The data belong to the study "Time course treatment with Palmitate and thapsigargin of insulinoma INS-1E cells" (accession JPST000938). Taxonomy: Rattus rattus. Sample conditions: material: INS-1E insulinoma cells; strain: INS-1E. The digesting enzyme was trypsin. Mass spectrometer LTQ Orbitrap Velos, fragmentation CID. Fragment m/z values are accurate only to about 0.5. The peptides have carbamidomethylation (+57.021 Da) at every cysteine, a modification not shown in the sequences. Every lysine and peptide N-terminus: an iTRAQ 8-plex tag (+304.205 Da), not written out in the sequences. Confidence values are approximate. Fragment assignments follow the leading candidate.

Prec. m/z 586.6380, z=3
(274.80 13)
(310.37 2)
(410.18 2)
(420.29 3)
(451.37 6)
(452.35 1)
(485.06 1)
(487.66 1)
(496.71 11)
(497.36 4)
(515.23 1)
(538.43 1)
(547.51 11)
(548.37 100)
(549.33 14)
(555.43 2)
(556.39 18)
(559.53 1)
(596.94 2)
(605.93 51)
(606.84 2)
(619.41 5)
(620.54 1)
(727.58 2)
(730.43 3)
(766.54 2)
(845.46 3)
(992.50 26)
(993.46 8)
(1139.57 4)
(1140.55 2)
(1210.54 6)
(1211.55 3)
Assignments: 451.37 [y1] | 548.37 [y2] | 274.80 [y2 2+] | 619.41 [y3] | 766.54 [y4] | 420.29 [b1] | 730.43 [b3] | 845.46 [b4] | 992.50 [b5] | 496.71 [b5 2+] | 1139.57 [b6] | 1210.54 [b7] | 605.93 [b7 2+] | 596.94 [b7-H2O 2+] | 555.43 [a2] | 452.35 [y1 iso1] | 549.33 [y2 iso1] | 620.54 [y3 iso1] | 993.46 [b5 iso1] | 1140.55 [b6 iso1] | 1211.55 [b7 iso1]
Shortlist:
  DYFDM[Oxidation]FAPK - 99%
Modified residues: oxidation on M5; Formula: C68[13C]14H120N16[15N]2O22S; Precursor mass error: -1.9 ppm; Share of listed intensity explained: 85%; Bonds covered: 7 of 8; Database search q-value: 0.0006; Protein match: Paxillin (Pxn, Q66H76); Measured neutral mass: 1756.892 Da; Order taken from the database: Y2-F3